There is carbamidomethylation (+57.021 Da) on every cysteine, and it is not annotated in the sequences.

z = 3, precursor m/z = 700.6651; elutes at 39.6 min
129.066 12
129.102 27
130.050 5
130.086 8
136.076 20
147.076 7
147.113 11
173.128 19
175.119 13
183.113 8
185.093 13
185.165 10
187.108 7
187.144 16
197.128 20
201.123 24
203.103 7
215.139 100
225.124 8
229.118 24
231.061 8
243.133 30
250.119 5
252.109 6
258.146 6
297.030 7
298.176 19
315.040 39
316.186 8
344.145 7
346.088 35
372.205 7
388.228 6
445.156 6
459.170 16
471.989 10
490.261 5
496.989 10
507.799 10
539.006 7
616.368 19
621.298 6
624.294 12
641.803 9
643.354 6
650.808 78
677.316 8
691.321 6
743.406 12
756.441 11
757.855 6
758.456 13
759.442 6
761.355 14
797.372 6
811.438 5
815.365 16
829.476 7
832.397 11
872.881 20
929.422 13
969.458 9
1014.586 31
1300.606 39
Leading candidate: EIIDDDVPSFHAHGYQEK (secure)
Modifications: none
Formula: C93H134N24O32
Calculated monoisotopic mass: 2098.9596 Da
Precursor neutral mass: 2098.973 Da
Peak assignments:
147.113	y1
624.294	y5
761.355	y6
832.397	y7
969.458	y8
1300.606	y11
650.808	y11(2+)
757.855	y13(2+)
815.365	y14(2+)
872.881	y15(2+)
929.422	y16(2+)
243.133	b2
129.102	y1-H2O
130.086	y1-NH3
258.146	y2-H2O
641.803	y11-H2O(2+)
225.124	b2-H2O
215.139	a2
185.093	internal PS
197.128	internal VP
201.123	internal ID-CO
229.118	internal ID
231.061	internal DD
344.145	internal IDD
346.088	internal DDD
445.156	internal DDDV
459.170	internal IDDD
677.316	internal PSFHAH
136.076	imm Y

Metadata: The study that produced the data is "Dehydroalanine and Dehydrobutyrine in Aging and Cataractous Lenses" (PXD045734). Material from Homo sapiens was analysed. Conditions of this sample: material: lens fiber cells; extract: urea-insoluble fraction; lens region: cortex. The sample was digested using trypsin. Acquired on Q Exactive with HCD.